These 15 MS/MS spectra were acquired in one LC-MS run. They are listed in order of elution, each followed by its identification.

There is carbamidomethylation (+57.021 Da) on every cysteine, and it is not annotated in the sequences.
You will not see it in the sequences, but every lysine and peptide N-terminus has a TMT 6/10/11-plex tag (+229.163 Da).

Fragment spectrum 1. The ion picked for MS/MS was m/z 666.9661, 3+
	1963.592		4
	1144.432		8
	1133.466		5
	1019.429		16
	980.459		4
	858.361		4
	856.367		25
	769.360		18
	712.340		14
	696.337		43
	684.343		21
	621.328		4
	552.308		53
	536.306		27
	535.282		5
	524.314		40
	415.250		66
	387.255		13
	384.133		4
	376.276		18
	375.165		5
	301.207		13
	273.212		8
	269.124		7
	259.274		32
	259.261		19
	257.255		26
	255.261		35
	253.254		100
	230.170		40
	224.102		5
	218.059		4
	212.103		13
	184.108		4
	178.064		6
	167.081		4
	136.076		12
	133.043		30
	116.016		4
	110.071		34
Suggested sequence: ANHCGPNYCCCK
P(correct): 0.99
Share of listed intensity explained: 68%; Neutral mass: 1997.876 Da
What each peak is:
110.071	immonium H
133.043	immonium C(cam)
136.076	immonium Y
184.108	internal PN-CO
212.103	internal PN
218.059	internal CG
230.170	tag ion
269.124	internal GPN
273.212	a1
301.207	b1
375.165	internal PNY
376.276	y1
387.255	a2
415.250	b2
524.314	a3
535.282	b3-NH3
536.306	y2
552.308	b3
684.343	a4
696.337	y3
712.340	b4
769.360	b5
856.367	y4
980.459	b7
1019.429	y5
1133.466	y6

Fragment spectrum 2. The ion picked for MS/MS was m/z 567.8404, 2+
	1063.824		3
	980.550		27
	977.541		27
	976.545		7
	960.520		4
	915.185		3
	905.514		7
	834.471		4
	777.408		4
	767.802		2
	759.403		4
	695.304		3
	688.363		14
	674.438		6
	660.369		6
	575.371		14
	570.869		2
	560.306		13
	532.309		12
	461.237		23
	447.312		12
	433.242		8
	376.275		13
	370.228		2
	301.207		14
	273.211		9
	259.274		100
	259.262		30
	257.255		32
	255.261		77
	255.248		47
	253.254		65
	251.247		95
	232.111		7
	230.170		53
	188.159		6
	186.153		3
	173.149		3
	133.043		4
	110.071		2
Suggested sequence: ACGIGAK
P(correct): 0.90
Share of listed intensity explained: 22%; Neutral mass: 1133.666 Da
What each peak is:
133.043	immonium C(cam)
230.170	tag ion
273.211	a1
301.207	b1
376.275	y1
433.242	a2
447.312	y2
461.237	b2
660.369	a5
674.438	y5
688.363	b5
759.403	b6
834.471	y6

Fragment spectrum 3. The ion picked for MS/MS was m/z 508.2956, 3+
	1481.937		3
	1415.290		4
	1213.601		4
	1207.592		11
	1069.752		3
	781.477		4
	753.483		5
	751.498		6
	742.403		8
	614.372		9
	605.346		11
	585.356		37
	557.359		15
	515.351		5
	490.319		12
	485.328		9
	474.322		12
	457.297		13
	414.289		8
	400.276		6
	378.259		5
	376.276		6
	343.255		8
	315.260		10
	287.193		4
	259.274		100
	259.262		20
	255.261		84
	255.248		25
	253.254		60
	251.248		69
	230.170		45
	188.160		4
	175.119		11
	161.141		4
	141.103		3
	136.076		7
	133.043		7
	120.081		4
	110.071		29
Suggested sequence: GLGQPVHDNK
P(correct): 0.99
Share of listed intensity explained: 28%; Neutral mass: 1521.865 Da
What each peak is:
110.071	immonium H
230.170	tag ion
287.193	b1
376.276	y1
400.276	b2
457.297	b3
490.319	y2
557.359	a4
585.356	b4
605.346	y3
742.403	y4
753.483	a6
781.477	b6

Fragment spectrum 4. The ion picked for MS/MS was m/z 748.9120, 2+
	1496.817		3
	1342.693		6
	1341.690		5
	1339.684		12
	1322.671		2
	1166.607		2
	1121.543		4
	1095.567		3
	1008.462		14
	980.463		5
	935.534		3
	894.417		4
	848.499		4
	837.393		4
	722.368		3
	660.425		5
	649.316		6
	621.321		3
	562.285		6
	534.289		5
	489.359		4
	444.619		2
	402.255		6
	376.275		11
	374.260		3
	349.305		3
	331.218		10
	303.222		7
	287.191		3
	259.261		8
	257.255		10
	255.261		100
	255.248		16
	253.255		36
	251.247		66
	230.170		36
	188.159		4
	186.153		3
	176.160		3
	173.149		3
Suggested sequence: TACSTSGNIK
P(correct): 0.99
Share of listed intensity explained: 34%; Neutral mass: 1495.809 Da
What each peak is:
230.170	tag ion
303.222	a1
331.218	b1
374.260	a2
376.275	y1
402.255	b2
489.359	y2
534.289	a3
562.285	b3
621.321	a4
649.316	b4
660.425	y4
837.393	b6
848.499	y6
894.417	b7
935.534	y7
980.463	a8
1008.462	b8
1095.567	y8
1121.543	b9
1166.607	y9
1496.817	parent

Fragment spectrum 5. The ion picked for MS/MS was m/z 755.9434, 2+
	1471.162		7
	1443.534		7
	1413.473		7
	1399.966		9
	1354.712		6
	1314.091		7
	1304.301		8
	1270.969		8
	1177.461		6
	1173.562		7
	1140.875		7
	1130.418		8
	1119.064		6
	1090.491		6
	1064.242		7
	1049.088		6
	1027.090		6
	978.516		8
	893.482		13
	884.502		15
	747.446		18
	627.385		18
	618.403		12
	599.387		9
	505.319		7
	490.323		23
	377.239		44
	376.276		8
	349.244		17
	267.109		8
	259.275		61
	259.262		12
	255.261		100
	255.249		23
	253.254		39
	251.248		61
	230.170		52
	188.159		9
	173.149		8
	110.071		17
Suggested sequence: FIHHEIEK
P(correct): 0.99
Share of listed intensity explained: 36%; Neutral mass: 1509.872 Da
What each peak is:
110.071	immonium H
230.170	tag ion
349.244	a1
376.276	y1
377.239	b1
490.323	b2
505.319	y2
599.387	a3
618.403	y3
627.385	b3
747.446	y4
884.502	y5
893.482	b5

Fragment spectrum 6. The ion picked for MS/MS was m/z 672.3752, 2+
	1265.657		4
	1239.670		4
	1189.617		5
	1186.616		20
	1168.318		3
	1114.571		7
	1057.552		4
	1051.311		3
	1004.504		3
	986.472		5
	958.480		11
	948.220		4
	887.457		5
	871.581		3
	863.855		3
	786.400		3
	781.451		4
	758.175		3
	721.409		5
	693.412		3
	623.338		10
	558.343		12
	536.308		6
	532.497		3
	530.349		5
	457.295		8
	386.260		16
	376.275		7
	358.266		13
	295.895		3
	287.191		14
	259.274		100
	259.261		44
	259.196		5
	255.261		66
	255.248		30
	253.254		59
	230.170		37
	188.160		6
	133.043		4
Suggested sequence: GVATYSCK
P(correct): 0.99
Share of listed intensity explained: 30%; Neutral mass: 1342.736 Da
What each peak is:
133.043	immonium C(cam)
230.170	tag ion
259.196	a1
287.191	b1
358.266	a2
376.275	y1
386.260	b2
457.295	b3
530.349	a4
536.308	y2
558.343	b4
623.338	y3
693.412	a5
721.409	b5
786.400	y4
887.457	y5
958.480	y6
1057.552	y7

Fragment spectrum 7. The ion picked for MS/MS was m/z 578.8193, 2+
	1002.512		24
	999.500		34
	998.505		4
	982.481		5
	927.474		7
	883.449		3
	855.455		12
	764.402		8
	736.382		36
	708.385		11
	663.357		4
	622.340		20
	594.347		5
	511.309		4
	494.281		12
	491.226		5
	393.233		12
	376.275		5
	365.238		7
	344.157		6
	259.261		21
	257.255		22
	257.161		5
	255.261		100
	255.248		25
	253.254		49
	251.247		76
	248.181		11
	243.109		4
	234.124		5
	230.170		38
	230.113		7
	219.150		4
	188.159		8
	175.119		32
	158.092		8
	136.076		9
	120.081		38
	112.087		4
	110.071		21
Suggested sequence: YTQNFVR
P(correct): 0.99
Share of listed intensity explained: 39%; Neutral mass: 1155.624 Da
What each peak is:
112.087	immonium R-NH3
120.081	immonium F
136.076	immonium Y
158.092	y1-NH3
175.119	y1
230.170	tag ion
257.161	y2-NH3
344.157	internal TQN
365.238	a1
393.233	b1
491.226	internal TQNF
494.281	b2
594.347	a3
622.340	b3
663.357	y5
708.385	a4
736.382	b4
764.402	y6
855.455	a5
883.449	b5

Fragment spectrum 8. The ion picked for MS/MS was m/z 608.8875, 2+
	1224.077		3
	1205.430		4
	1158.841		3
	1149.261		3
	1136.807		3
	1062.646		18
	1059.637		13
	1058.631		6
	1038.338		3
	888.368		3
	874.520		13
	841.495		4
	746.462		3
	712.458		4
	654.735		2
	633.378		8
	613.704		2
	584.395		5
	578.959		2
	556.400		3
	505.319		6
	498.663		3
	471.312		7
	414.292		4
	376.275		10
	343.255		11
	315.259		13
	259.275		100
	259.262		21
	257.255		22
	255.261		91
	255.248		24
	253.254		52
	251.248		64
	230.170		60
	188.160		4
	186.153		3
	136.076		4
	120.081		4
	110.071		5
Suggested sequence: IAGLQEK
P(correct): 0.90
Share of listed intensity explained: 25%; Neutral mass: 1215.760 Da
What each peak is:
230.170	tag ion
315.259	a1
343.255	b1
376.275	y1
414.292	b2
471.312	b3
505.319	y2
556.400	a4
584.395	b4
633.378	y3
712.458	b5
746.462	y4
841.495	b6
874.520	y6

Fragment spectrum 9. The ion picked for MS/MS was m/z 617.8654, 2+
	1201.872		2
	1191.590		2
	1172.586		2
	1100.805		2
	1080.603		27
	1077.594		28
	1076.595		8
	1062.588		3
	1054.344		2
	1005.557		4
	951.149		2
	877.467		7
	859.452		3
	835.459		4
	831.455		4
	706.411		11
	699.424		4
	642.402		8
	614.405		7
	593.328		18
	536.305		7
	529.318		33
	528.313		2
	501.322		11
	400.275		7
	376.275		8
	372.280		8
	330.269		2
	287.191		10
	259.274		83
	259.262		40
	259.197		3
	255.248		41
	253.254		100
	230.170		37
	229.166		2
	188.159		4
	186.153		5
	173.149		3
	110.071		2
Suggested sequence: GLEIGCK
P(correct): 0.99
Share of listed intensity explained: 33%; Neutral mass: 1233.716 Da
What each peak is:
230.170	tag ion
259.197	a1
287.191	b1
372.280	a2
376.275	y1
400.275	b2
501.322	a3
529.318	b3
536.305	y2
593.328	y3
614.405	a4
642.402	b4
699.424	b5
706.411	y4
831.455	a6
835.459	y5
859.452	b6

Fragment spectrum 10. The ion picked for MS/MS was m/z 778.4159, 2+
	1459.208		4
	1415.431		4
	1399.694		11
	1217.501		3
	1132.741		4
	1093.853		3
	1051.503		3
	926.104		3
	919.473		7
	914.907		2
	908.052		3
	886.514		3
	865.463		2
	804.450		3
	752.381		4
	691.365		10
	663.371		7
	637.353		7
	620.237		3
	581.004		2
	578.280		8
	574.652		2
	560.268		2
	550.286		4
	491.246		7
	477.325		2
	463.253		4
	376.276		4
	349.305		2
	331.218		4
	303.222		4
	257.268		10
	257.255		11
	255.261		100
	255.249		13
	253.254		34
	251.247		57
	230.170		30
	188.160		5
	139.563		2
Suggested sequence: TCSLLDCTK
P(correct): 0.99
Share of listed intensity explained: 28%; Neutral mass: 1554.817 Da
What each peak is:
230.170	tag ion
303.222	a1
331.218	b1
376.276	y1
463.253	a2
477.325	y2
491.246	b2
550.286	a3
560.268	b3-H2O
578.280	b3
637.353	y3
663.371	a4
691.365	b4
752.381	y4
804.450	b5
865.463	y5
919.473	b6

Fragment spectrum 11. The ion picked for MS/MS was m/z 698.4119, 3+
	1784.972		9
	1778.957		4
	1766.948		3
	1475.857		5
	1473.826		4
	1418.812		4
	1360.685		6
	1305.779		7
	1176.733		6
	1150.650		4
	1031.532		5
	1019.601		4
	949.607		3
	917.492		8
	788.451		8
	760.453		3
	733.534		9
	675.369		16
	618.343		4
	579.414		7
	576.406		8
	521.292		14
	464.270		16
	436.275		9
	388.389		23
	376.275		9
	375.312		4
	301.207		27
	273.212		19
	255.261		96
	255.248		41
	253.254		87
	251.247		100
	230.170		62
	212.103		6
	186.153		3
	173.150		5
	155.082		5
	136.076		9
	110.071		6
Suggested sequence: AYGPGLEGGITDKK
P(correct): 0.99
Share of listed intensity explained: 37%; Neutral mass: 2092.214 Da
What each peak is:
136.076	immonium Y
212.103	internal GPG
230.170	tag ion
273.212	a1
301.207	b1
376.275	y1
436.275	a2
464.270	b2
521.292	b3
618.343	b4
675.369	b5
733.534	y2
760.453	a6
788.451	b6
917.492	b7
949.607	y4
1031.532	b9
1176.733	y7
1305.779	y8
1360.685	b12

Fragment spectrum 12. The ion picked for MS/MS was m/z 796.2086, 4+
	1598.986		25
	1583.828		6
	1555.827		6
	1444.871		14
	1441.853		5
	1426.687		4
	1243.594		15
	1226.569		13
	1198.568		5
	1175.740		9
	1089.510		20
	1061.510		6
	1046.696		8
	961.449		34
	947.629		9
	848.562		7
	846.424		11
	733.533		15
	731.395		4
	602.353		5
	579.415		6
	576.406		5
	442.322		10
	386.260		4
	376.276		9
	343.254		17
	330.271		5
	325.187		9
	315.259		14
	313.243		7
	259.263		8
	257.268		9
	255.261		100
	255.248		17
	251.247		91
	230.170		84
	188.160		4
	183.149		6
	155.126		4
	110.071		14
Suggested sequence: IVCEDDQHKPINVEVVDKK
P(correct): 0.99
Share of listed intensity explained: 53%; Neutral mass: 3180.805 Da
What each peak is:
110.071	immonium H
230.170	tag ion
315.259	a1
325.187	internal PIN
343.254	b1
376.276	y1
442.322	b2
602.353	b3
731.395	b4
733.533	y2
846.424	b5
848.562	y3
947.629	y4
961.449	b6
1046.696	y5
1061.510	a7
1089.510	b7
1175.740	y6
1198.568	a8
1226.569	b8
1555.827	a9
1583.828	b9
1598.986	y10

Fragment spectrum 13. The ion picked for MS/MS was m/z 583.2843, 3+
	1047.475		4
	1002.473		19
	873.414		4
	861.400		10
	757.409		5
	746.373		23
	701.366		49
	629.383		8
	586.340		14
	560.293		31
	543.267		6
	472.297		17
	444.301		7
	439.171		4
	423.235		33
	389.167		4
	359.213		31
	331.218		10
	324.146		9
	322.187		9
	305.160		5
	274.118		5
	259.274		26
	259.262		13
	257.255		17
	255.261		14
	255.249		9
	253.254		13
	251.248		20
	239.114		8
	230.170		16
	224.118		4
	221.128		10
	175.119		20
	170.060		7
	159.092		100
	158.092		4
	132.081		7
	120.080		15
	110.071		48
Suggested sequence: ELNDWDWHTFR
P(correct): 0.99
Share of listed intensity explained: 75%; Neutral mass: 1746.831 Da
What each peak is:
110.071	immonium H
120.080	immonium F
158.092	y1-NH3
159.092	immonium W
175.119	y1
230.170	tag ion
239.114	internal HT
305.160	y2-NH3
322.187	y2
324.146	internal WH
331.218	a1
359.213	b1
423.235	y3
439.171	internal DWH
444.301	a2
472.297	b2
543.267	y4-NH3
560.293	y4
586.340	b3
701.366	b4
746.373	y5
861.400	y6
1002.473	b6
1047.475	y7

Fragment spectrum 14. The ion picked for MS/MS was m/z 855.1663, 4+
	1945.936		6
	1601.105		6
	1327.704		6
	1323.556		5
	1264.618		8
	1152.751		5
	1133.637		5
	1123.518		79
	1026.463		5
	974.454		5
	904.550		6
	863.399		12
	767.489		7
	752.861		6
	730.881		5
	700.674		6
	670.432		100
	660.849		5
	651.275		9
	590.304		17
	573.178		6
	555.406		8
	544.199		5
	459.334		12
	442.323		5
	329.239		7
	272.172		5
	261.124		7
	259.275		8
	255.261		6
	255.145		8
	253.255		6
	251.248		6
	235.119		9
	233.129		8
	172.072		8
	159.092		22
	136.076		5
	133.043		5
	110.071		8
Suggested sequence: VILDPHEATDVTSWGNCAVPYASDGNFPR
P(correct): 0.90
Share of listed intensity explained: 75%; Neutral mass: 3416.636 Da
What each peak is:
110.071	immonium H
133.043	immonium C(cam)
136.076	immonium Y
159.092	immonium W
172.072	internal GN
233.129	internal PY-CO
235.119	internal PH
255.145	y2-NH3
261.124	internal PY
272.172	y2
329.239	b1
442.323	b2
555.406	b3
590.304	y5
651.275	internal PHEATD
660.849	b10(2+)
670.432	b4
767.489	b5
863.399	y8
904.550	b6
1026.463	y9
1123.518	y10

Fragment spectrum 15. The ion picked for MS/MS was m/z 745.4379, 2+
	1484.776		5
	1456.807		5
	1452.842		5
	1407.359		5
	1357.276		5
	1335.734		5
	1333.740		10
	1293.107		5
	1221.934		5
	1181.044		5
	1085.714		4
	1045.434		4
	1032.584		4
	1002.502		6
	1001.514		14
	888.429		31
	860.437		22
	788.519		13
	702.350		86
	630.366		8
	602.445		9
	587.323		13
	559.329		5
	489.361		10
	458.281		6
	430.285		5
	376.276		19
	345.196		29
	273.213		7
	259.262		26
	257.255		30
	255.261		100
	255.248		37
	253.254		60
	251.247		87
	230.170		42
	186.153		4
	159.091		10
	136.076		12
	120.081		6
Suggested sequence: DLEDWLIK
P(correct): 0.99
Share of listed intensity explained: 42%; Neutral mass: 1488.861 Da
What each peak is:
159.091	immonium W
230.170	tag ion
345.196	b1
376.276	y1
430.285	a2
458.281	b2
489.361	y2
559.329	a3
587.323	b3
602.445	y3
702.350	b4
788.519	y4
860.437	a5
888.429	b5
1001.514	b6
1032.584	y6

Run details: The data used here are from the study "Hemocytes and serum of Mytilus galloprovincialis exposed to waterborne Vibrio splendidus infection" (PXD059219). In terms of species, the sample is from Mytilus galloprovincialis. Sample details: run type: fraction series; material: hemocytes; tmt mix: 5 control and 5 Vibrio splendidus infected pools; fraction: high pH fraction 5. Enzyme: trypsin. Acquired on LTQ Orbitrap Elite.